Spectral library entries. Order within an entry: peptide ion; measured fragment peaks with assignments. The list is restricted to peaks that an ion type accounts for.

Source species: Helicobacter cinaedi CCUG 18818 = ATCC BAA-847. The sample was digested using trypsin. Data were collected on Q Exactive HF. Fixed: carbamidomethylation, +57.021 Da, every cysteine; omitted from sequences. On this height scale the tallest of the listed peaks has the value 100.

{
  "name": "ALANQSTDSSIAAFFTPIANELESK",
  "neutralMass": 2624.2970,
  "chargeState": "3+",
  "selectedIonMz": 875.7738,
  "mz": [120.081, 157.134, 183.149, 185.128, 186.088, 211.144, 221.128, 234.145, 243.108, 249.124, 256.165, 267.150, 282.180, 295.144, 383.227, 476.271, 498.267, 500.768, 525.268, 605.312, 638.350, 719.360, 790.393, 903.475, 957.426, 975.436, 982.513, 983.505, 1000.531, 1070.508, 1071.507, 1088.518, 1101.575, 1159.551, 1248.646, 1395.706],
  "intensity": [87, 15, 16, 15, 5, 13, 5, 14, 5, 5, 6, 13, 7, 7, 8, 10, 6, 19, 8, 6, 6, 15, 33, 13, 20, 20, 5, 6, 100, 6, 6, 5, 31, 7, 18, 7],
  "ion": ["immonium F", "a2", "PI-CO internal", "b2", "AN internal", "PI internal", "FT-CO internal", "y2", "NQ internal", "FT internal", "b3", "FF-CO internal", "PIA internal", "FF internal", "TPIA internal", "y4", "b5", "y9 2+", "PIANE internal", "y5", "PIANEL internal", "y6", "y7", "y8", "b10-H2O", "b10", "y9-H2O", "y9-NH3", "y9", "b11-H2O", "b11-H2O 13C", "b11", "y10", "b12", "y11", "y12"]
}
Certainty: 99%

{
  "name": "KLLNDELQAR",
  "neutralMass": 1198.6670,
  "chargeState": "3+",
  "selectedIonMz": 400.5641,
  "mz": [102.055, 158.093, 175.119, 179.098, 229.130, 242.187, 246.156, 337.260, 355.270, 356.204, 357.187, 359.121, 374.214, 469.313, 472.204, 487.298, 567.314, 584.339, 598.334, 616.343, 685.384, 696.356, 713.384],
  "intensity": [22, 18, 55, 6, 6, 7, 43, 7, 14, 8, 32, 6, 100, 5, 7, 63, 9, 33, 7, 7, 6, 10, 14],
  "ion": ["immonium E", "y1-NH3", "y1", "y3-NH3 2+", "y2-NH3", "b2", "y2", "b3-H2O", "b3", "y3-H2O", "y3-NH3", "NDE internal", "y3", "b4", "LNDE internal", "y4", "b5-NH3", "b5", "y5-H2O", "y5", "a6", "b6-NH3", "b6"]
}
Certainty: 99%

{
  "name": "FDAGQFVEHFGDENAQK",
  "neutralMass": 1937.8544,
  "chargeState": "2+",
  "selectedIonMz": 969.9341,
  "mz": [101.071, 110.071, 120.081, 129.066, 129.102, 130.087, 147.113, 186.088, 235.108, 244.093, 257.127, 257.161, 258.145, 263.102, 275.171, 333.156, 334.140, 346.209, 372.150, 391.162, 404.193, 460.254, 502.193, 513.246, 519.219, 589.298, 649.267, 666.286, 704.311, 710.831, 761.341, 803.366, 838.897, 908.410, 961.412, 1003.462, 1028.436, 1031.458, 1045.468, 1156.510, 1157.496, 1174.515, 1178.519, 1179.525, 1256.560, 1273.585, 1403.611, 1420.652, 1664.698],
  "intensity": [28, 13, 64, 22, 56, 29, 41, 25, 24, 13, 40, 34, 53, 95, 35, 18, 33, 23, 25, 25, 14, 36, 23, 16, 41, 37, 12, 24, 15, 12, 84, 21, 27, 87, 20, 13, 28, 29, 100, 31, 22, 70, 12, 12, 13, 52, 14, 41, 13],
  "ion": ["immonium Q", "immonium H", "immonium F", "AG internal", "y1-H2O", "y1-NH3", "y1", "GQ internal", "a2", "EN internal", "AGQ internal", "y2-H2O", "y2-NH3", "b2", "y2", "GQF internal", "b3", "y3", "DAGQ internal", "b4", "AGQF internal", "y4", "b5-NH3", "FVEH internal", "b5", "y5", "b6-NH3", "b6", "y6", "y12 2+", "y7", "y14 2+", "y15 2+", "y8", "parent-NH3 2+", "a9", "y9-NH3", "b9", "y9", "y10-H2O", "y10-NH3", "y10", "b10", "b10 13C", "y11-NH3", "y11", "y12-NH3", "y12", "b15"]
}
Certainty: 99%

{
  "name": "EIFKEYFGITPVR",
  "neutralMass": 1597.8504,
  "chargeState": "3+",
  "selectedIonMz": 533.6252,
  "mz": [102.055, 120.081, 136.076, 143.118, 169.133, 171.113, 175.119, 186.124, 197.128, 215.139, 236.647, 243.134, 274.187, 276.171, 354.213, 371.240, 405.213, 455.263, 472.288, 568.272, 585.374, 624.378, 629.325, 642.395, 789.462, 792.392, 810.403, 952.522, 1014.490, 1081.574],
  "intensity": [5, 100, 33, 13, 15, 7, 37, 21, 23, 43, 7, 8, 8, 15, 20, 77, 6, 6, 89, 6, 21, 7, 19, 68, 13, 22, 6, 10, 7, 13],
  "ion": ["a1", "immonium F", "immonium Y", "GI-CO internal", "PV-CO internal", "GI internal", "y1", "y3 2+", "PV internal", "a2", "y4 2+", "b2", "y2", "FK internal", "y3-NH3", "y3", "FKE internal", "y4-NH3", "y4", "FKEY internal", "y5", "y6-H2O", "b5-H2O", "y6", "y7", "b6-H2O", "b6", "y8", "b8", "y9"]
}
Certainty: 99%

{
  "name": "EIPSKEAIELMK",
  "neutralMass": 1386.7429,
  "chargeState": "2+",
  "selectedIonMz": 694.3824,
  "mz": [129.102, 130.086, 147.113, 215.139, 243.134, 278.154, 313.188, 481.275, 520.282, 524.791, 573.316, 704.399, 755.394, 833.445, 961.535, 1048.579, 1145.627],
  "intensity": [100, 16, 36, 57, 10, 11, 7, 9, 8, 9, 51, 14, 9, 20, 11, 19, 24],
  "ion": ["y1-H2O", "y1-NH3", "y1", "a2", "b2", "y2", "PSK internal", "y8 2+", "y4", "y9 2+", "y10 2+", "y6", "b7", "y7", "y8", "y9", "y10"]
}
Certainty: 99%

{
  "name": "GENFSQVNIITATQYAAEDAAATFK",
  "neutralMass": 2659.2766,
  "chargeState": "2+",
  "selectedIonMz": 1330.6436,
  "mz": [120.081, 129.102, 147.113, 187.071, 200.140, 216.097, 228.134, 234.123, 262.119, 294.181, 301.114, 395.227, 420.186, 448.183, 466.266, 518.192, 535.214, 537.305, 608.340, 645.263, 646.255, 663.271, 723.363, 744.333, 745.318, 762.341, 852.411, 859.362, 876.385, 923.447, 972.444, 989.468, 994.488, 1102.542, 1157.548, 1268.566, 1285.595, 1386.648, 1457.687, 1558.735, 1671.829, 1898.926],
  "intensity": [19, 15, 30, 24, 51, 19, 38, 19, 25, 20, 54, 33, 34, 42, 44, 20, 19, 41, 68, 31, 24, 24, 48, 24, 37, 38, 41, 15, 25, 66, 39, 34, 66, 15, 49, 21, 24, 59, 42, 100, 78, 28],
  "ion": ["immonium F", "y1-H2O", "y1", "b2", "QV-CO internal", "SQ internal", "QV internal", "NF-CO internal", "NF internal", "y2", "b3", "y3", "a4", "b4", "y4", "b5-NH3", "b5", "y5", "y6", "b6-H2O", "b6-NH3", "b6", "y7", "b7-H2O", "b7-NH3", "b7", "y8", "b8-NH3", "b8", "y9", "b9-NH3", "b9", "y10", "b10", "y11", "y12-NH3", "y12", "y13", "y14", "y15", "y16", "y18"]
}
Certainty: 99%